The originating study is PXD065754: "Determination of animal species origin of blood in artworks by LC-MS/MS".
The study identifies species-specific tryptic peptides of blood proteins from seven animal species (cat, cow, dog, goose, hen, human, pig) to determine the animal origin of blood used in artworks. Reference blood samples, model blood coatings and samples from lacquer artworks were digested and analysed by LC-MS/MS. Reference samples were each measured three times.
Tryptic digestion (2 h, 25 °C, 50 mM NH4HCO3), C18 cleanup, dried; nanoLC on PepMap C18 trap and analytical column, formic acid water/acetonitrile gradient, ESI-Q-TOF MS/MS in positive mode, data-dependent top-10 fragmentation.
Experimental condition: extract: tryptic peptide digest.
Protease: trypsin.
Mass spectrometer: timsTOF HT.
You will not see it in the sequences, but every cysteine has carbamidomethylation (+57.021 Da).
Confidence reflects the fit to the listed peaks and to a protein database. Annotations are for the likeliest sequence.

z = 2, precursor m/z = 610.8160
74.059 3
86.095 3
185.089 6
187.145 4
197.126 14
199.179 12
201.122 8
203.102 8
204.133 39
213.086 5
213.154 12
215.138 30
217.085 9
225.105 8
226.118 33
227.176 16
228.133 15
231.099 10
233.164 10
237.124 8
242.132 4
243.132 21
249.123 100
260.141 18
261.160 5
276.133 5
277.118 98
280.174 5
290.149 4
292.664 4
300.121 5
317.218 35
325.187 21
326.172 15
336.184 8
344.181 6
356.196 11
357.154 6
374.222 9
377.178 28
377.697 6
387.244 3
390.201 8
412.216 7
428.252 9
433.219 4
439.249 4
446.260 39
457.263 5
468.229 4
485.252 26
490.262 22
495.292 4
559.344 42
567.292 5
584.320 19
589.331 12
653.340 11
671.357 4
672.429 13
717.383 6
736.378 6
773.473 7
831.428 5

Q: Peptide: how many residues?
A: 10 amino acid residues.

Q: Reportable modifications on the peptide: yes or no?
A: No reportable modification.

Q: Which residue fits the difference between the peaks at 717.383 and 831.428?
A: Measured gap 114.045 versus residue mass 114.043: a match to asparagine (N).

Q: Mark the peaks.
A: y2 290.149, y3 377.178, y4 490.262, y5 589.331, y6 717.383, y7 831.428, b2 277.118, b3 390.201, a2 249.123, INQ internal 356.196, QVLS internal 428.252, L/I immonium 86.095

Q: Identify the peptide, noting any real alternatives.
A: FEINQVLSDR
Posterior probability: 99%

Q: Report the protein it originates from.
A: Complement C3 (A0A8B9E180, Anser cygnoides), residues 1416 to 1425; number of other genes with the same peptide: 3.

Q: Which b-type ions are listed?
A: b2 and b3.